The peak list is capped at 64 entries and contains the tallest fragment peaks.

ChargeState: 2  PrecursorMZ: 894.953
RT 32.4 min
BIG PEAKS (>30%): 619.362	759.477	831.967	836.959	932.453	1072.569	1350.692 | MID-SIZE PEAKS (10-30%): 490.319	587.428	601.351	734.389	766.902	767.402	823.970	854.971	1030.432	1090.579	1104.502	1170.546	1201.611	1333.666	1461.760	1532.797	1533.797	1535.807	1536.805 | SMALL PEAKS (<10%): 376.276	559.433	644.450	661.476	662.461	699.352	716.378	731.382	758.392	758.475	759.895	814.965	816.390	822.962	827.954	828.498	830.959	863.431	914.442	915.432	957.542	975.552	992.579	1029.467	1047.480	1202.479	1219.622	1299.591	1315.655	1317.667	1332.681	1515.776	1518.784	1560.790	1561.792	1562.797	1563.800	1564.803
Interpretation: (+229.16)-K(+229.16)GDS(+79.97)EDENK(+229.16)
Conf.: secure, 99%
Elemental formula: C63[13C]12H125N15[15N]3O29P; Calculated monoisotopic mass: 1787.8911 Da; Share of listed intensity explained: 46%; Backbone bonds with an ion: 8 of 8; Species: Plasmodium falciparum; Residues whose order the peaks leave open: none
Fragment annotation: [(376.28, "y1"), (490.32, "y2"), (559.43, "a1"), (587.43, "b1"), (601.35, "y3-H2O"), (619.36, "y3"), (644.45, "b2"), (716.38, "y4-H2O"), (734.39, "y4"), (759.48, "b3"), (828.50, "b4-H3PO4"), (863.43, "y5"), (932.45, "y6-H3PO4"), (957.54, "b5-H3PO4"), (1030.43, "y6"), (1047.48, "y7-H3PO4"), (1072.57, "b6-H3PO4"), (1104.50, "y8-H3PO4"), (1170.55, "b6"), (1201.61, "b7-H3PO4"), (1202.48, "y8"), (1299.59, "b7"), (1315.66, "b8-H3PO4")]

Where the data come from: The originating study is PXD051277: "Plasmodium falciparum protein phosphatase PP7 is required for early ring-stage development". The sample was prepared from Plasmodium falciparum 3D7. Conditions of this sample: strain: 3D7 DiCre PP7-HA:loxP; material: schizonts (saponin-lysed parasite pellet); medium: RPMI 1640 with Albumax II in human erythrocytes; extract: SMOAC phosphopeptide enrichment, basic reversed-phase fractionation; tmt channels: vehicle (DMSO) vs rapamycin-induced PP7 disruption, 5 each; fraction: fraction 4. Enzyme used for proteolysis: trypsin. Tandem mass spectra were obtained on Orbitrap Eclipse by means of CID fragmentation.